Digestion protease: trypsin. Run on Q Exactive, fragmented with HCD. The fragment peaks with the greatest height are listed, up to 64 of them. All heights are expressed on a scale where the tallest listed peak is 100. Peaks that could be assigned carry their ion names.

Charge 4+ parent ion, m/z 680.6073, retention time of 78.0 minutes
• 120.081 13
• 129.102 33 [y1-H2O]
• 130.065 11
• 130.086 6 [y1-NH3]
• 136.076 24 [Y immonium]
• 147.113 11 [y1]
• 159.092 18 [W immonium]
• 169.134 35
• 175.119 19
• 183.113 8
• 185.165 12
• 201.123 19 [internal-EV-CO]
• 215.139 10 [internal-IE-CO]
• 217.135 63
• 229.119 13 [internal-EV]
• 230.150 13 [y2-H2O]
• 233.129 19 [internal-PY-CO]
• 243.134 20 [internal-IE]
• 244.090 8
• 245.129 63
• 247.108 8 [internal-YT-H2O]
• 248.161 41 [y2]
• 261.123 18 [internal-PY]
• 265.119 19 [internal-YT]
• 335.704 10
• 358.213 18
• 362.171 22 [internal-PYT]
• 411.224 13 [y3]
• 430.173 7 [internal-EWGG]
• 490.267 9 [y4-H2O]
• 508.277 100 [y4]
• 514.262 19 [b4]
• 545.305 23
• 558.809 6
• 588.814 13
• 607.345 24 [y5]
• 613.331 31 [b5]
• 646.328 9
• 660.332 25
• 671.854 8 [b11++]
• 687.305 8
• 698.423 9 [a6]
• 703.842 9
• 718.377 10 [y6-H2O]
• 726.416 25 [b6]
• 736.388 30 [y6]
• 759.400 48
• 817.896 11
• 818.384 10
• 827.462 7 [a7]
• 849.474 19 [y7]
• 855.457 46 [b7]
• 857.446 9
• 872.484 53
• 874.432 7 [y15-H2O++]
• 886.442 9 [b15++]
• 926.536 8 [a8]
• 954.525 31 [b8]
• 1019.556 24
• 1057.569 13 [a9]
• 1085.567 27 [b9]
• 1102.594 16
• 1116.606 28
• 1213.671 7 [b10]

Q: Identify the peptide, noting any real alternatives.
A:
  IRDEVIEVMKEWGGEVIEVPYTK | high, 99%

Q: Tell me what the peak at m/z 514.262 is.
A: That's b4 at m/z 514.262, in other words the first 4 residues (IRDE), charge 1+.